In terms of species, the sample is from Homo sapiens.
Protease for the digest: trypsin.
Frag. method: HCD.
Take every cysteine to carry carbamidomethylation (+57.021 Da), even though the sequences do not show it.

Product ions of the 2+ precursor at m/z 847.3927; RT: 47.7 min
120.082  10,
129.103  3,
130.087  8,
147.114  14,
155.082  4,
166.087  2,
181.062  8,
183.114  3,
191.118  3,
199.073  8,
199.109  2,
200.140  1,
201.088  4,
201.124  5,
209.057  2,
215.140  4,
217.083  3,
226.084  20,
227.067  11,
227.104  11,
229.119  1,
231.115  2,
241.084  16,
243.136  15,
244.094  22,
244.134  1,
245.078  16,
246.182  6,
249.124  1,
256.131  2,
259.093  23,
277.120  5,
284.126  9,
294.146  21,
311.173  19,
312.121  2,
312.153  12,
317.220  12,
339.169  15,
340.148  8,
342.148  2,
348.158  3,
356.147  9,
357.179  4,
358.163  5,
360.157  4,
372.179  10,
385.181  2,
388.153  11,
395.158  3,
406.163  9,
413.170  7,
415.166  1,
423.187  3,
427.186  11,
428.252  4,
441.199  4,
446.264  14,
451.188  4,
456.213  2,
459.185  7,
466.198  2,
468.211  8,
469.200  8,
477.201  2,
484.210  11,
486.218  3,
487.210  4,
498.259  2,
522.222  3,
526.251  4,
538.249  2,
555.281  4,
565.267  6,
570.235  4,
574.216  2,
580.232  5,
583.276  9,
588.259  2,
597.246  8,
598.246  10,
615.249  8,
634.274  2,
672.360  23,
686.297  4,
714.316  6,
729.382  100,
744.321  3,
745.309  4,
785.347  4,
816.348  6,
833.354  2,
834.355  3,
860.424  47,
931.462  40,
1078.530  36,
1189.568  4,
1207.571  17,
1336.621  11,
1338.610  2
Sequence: ENIEEFAMGPEEAVK isolated at M+1 85%; alternatively EN[+0.9840]IEEFAMGPEEAVK 5%
A deamidated peptide is hard to tell from a heavier isotope of the unmodified one.
Chemical formula: C73H113N17O27S
Theoretical neutral mass: 1691.7713 Da
Explained intensity: 72%
Bond coverage: 12 of 14
Protein: Armadillo repeat-containing protein 6 (ARMC6, Q6NXE6)
Position in protein: 42-56
Organism: Homo sapiens
Neutral mass: 1692.771 Da (M+1 peak)
Order not shown by the fragments: E1-N2, P10-E11
Identified fragments for the leading candidate: y7 729.382 | y8 860.424 | y9 931.462 | y10 1078.530 | y6 672.360 | internal EE 259.093 | b2 244.094 | b2-H2O 226.084 | y11 1207.571 | internal EE-H2O 241.084 | b3-H2O 339.169 | internal IE 243.136 | y4 446.264 | y1 147.114 | y3 317.220 | b2-NH3 227.067 | internal PEEA 427.186 | internal EEF-H2O 388.153 | y12 1336.621 | internal PE 227.104 | imm. F 120.082 | internal IEE 372.179 | internal PEE 356.147 | internal GPE 284.126 | internal EEF 406.163 | b3-NH3 340.148 | b4-NH3 469.200 | y1-NH3 130.087 | b4-H2O 468.211 | internal GPEE 413.170 | b7-NH3 816.348 | y2 246.182 | internal EF 277.120 | internal GP 155.082 | internal EA 201.088 | y4-H2O 428.252 | b6-NH3 745.309 | b3 357.179 | internal IE-CO 215.140 | y11-H2O 1189.568 | internal PEEAV 526.251 | b4 486.218 | y1-H2O 129.103 | b6-H2O 744.321 | internal EFA 348.158 | internal EEFA 477.201 | internal PE-CO 199.109 | internal MGPE 415.166 | internal EF-CO 249.124